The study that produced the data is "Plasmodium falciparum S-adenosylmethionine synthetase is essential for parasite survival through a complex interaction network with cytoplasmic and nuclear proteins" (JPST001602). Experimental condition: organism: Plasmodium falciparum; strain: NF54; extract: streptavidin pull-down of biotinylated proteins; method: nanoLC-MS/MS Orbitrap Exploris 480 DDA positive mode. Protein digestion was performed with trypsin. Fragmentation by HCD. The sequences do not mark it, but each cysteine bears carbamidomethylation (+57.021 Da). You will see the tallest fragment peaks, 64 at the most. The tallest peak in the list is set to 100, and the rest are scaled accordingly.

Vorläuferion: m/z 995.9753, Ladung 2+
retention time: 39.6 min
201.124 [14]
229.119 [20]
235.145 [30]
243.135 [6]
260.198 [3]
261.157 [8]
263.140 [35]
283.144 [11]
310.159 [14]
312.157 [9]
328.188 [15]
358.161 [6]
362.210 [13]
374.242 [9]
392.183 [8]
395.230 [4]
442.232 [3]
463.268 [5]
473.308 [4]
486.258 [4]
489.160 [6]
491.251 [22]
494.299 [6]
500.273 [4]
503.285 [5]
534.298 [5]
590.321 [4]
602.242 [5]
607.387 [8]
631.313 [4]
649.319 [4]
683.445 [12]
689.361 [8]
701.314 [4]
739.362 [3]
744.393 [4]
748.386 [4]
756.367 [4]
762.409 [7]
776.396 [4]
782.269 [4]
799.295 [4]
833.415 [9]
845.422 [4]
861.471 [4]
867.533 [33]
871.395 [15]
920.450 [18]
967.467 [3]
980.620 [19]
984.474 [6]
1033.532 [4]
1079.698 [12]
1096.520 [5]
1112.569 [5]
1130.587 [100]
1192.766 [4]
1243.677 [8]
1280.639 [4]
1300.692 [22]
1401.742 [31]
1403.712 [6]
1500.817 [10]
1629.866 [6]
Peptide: DIEFYNIEDLYINDSK
Probability: 90%
Calculated mass: 1989.9208 Da
Explained intensity: 8%
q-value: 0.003
Measured neutral mass: 1989.936 Da
Order taken from the database: D1-I2, F4-I7, D9-L10, Y11-K16
Peak labels: y6+ (739.362); y8+ (967.467); y9+ (1096.520); b2+ (229.119); b3+ (358.161); a2+ (201.124)